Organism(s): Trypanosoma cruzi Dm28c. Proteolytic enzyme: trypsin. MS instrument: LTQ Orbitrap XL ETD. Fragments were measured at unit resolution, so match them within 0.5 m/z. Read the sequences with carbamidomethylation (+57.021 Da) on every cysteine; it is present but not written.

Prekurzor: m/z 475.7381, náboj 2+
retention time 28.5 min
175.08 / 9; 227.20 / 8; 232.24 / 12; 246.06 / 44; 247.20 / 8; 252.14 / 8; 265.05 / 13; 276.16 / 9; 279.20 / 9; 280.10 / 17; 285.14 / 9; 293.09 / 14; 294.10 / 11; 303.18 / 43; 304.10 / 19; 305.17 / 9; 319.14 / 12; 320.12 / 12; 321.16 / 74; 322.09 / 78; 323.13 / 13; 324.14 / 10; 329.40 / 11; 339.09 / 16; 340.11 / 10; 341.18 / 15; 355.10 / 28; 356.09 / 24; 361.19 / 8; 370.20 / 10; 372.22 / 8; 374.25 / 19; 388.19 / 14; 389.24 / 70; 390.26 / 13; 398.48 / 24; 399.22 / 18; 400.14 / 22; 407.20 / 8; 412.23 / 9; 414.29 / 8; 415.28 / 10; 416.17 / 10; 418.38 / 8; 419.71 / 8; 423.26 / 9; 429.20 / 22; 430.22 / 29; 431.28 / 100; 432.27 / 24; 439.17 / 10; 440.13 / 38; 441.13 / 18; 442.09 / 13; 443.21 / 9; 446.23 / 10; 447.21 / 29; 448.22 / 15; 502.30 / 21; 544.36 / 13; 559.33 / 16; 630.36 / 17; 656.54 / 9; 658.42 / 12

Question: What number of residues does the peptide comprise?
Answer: It contains 9 residues.

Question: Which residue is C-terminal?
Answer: Arginine, R.

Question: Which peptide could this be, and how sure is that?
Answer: EYNLGAAGR
Chance of being right: 99%
Other candidates: none

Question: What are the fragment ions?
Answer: 175.08 y1 +R, 232.24 y2 +G, 303.18 y3 +A, 374.25 y4 +A, 431.28 y5 +G, 544.36 y6 +L, 658.42 y7 +N, 293.09 b2 +EY, 407.20 b3 +N, 285.14 y3-H2O, 389.24 b3-H2O, 502.30 b4-H2O, 630.36 b6-H2O, 265.05 a2, 432.27 y5 M+1

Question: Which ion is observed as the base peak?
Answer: The identity of the m/z 431.28 peak is y5: the last 5 residues (GAAGR), charge 1+.